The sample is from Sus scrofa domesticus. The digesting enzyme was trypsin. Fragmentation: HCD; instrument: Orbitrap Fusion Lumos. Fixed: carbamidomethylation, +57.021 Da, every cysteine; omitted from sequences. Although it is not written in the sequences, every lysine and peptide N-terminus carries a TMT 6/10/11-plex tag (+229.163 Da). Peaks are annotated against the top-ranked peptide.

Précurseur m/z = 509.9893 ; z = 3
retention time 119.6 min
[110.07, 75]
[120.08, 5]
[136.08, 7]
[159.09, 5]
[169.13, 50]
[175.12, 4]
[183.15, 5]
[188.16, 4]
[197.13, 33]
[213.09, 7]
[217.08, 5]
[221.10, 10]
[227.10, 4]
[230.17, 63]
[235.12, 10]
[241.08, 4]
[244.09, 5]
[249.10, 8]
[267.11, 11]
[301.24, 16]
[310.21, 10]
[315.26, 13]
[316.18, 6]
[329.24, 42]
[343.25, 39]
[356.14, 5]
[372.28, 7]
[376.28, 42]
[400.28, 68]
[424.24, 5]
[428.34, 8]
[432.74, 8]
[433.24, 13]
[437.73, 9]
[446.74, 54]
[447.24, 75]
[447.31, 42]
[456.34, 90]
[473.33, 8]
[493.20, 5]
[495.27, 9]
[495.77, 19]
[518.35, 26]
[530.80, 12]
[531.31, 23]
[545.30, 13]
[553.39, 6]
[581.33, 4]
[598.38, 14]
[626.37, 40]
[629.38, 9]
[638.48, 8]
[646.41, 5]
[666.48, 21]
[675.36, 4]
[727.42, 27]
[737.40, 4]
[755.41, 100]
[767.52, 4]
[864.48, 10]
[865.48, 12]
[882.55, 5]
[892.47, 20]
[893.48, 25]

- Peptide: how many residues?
  10 residues long.

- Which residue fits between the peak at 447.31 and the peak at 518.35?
  The gap equals 71.04 and corresponds to alanine (A), which has a residue mass of 71.04.

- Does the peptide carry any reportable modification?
  The answer is no.

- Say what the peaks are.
  376.28 -> y(1)+ +K, 447.31 -> y(2)+ +A, 518.35 -> y(3)+ +A, 646.41 -> y(4)+ +Q, 343.25 -> b(1)+ +L, 456.34 -> b(2)+ +L, 553.39 -> b(3)+ +P, 666.48 -> b(4)+ +L, 767.52 -> b(5)+ +T, 882.55 -> b(6)+ +D, 629.38 -> y(4)-NH3+, 315.26 -> a(1)+, 428.34 -> a(2)+, 638.48 -> a(4)+, 230.17 -> whole tag

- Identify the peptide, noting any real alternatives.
  - LLPLTDQAAK 0.99

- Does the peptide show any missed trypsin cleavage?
  None were missed.